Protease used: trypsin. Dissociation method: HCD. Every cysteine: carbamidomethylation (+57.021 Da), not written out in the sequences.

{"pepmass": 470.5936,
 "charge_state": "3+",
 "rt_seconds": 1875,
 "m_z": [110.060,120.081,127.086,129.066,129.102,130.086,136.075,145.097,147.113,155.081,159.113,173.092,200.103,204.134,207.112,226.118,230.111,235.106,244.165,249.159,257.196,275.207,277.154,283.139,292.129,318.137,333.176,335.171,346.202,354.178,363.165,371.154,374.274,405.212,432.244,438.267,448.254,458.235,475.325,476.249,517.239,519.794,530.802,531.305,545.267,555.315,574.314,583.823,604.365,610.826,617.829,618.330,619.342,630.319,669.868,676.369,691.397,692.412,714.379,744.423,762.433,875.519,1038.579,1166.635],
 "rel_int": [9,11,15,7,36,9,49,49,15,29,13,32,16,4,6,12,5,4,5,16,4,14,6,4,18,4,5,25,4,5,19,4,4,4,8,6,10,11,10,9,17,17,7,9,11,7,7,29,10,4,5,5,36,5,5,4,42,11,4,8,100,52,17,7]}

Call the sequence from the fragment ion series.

Precursor (3+) at m/z 470.5936: neutral mass 1408.759 Da.

Take water plus a proton (19.018) as the start and read the y series from the C-terminus:
y1 147.113: +128.095 = K
y2 275.207: +128.094 = K
y3 374.274: +99.067 = V
y4 475.325: +101.051 = T
y5 604.365: +129.040 = perhaps E
y6 691.397: +87.032 = S
y7 762.433: +71.036 = A
y8 875.519: +113.086 = L/I
y9 1038.579: +163.060 = Y
y(n) 1166.635: +128.056 = a mass that would fit Q, or A + G
Last y ion to MH+: 243.13 = a mass that would fit D + K, or R + S

What the steps support is [243.13 Da][128.056 Da]YLAS[129.040 Da]TVKK; they leave the rest open. L stands for leucine or isoleucine, which have the same mass.

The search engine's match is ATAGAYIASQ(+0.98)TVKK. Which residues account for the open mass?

243.13: ATA, 243.122 by calculation
128.056: GA, 128.059 by calculation
129.040: Q(+0.98), 129.043 by calculation
Calculated mass 1408.756 Da; observed 1408.759 Da.

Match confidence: 99%
Fragment ions: 762.433 -> y7, 875.519 -> y8, 145.097 -> a2, 136.075 -> imm(Y), 691.397 -> y6, 619.342 -> y12++, 129.102 -> y1-H2O, 173.092 -> b2, 155.081 -> b2-H2O, 583.823 -> y11++, 363.165 -> int(AGAY), 292.129 -> int(GAY), 519.794 -> y9++, 1038.579 -> y9, 517.239 -> b6-H2O, 200.103 -> int(AGA), 249.159 -> int(YI-CO), 147.113 -> y1, 275.207 -> y2, 226.118 -> b3-H2O, 604.365 -> y5, 475.325 -> y4, 130.086 -> y1-NH3, 744.423 -> y7-H2O, 129.066 -> int(AG), 555.315 -> y10++, 1166.635 -> y11, 207.112 -> int(AY-CO), 277.154 -> int(YI), 438.267 -> y8++, 630.319 -> b7-H2O, 669.868 -> y13++, 230.111 -> int(TAG), 354.178 -> b5-H2O, 374.274 -> y3, 235.106 -> int(AY), 257.196 -> y2-H2O, 610.826 -> y12-NH3++, 405.212 -> int(GAYI), 283.139 -> b4-H2O, 346.202 -> y6++